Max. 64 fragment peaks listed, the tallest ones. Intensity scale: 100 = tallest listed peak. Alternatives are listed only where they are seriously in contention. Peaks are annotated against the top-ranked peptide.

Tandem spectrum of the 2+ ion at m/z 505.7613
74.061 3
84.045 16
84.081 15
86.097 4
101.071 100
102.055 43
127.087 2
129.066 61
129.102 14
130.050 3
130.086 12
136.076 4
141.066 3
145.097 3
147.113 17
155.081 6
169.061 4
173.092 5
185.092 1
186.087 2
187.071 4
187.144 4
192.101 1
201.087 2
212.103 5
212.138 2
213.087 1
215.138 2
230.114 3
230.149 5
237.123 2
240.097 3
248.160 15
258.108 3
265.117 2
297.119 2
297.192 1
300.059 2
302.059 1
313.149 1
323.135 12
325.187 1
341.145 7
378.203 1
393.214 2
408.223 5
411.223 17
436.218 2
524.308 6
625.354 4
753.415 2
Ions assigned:
  147.113 y1
  248.160 y2
  411.223 y3
  524.308 y4
  625.354 y5
  753.415 y7
  129.066 b2
  258.108 b3
  129.102 y1-H2O
  130.086 y1-NH3
  230.149 y2-H2O
  393.214 y3-H2O
  240.097 b3-H2O
  297.119 b4-H2O
  101.071 a2
  230.114 a3
  145.097 AT-CO internal
  155.081 AT-H2O internal
  169.061 EG-H2O internal
  173.092 AT internal
  187.071 EG internal
  187.144 TL-CO internal
  201.087 AE internal
  215.138 TL internal
  237.123 YT-CO internal
  265.117 YT internal
  378.203 TLY internal
  74.061 T immonium
  84.045 E-H2O immonium
  84.081 K-NH3 immonium
  86.097 L/I immonium
  102.055 E immonium
  136.076 Y immonium
Peptide candidates:
1. GAEGATLYTK (99%)
Chemical formula: C44H71N11O16 | Monoisotopic mass: 1009.5080 Da | Matched intensity: 88% | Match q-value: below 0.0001 | Order taken from the database: G1-A2, G4-A5

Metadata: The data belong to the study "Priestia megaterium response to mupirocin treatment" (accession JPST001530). Organism: Priestia megaterium NBRC 15308 = ATCC 14581. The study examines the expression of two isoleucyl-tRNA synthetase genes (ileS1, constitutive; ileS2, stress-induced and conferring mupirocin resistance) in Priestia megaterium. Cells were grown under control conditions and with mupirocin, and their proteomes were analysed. The sample: strain: NBRC 15308 (ATCC 14581). The peptides result from digestion with trypsin. Spectrometer: Q Exactive.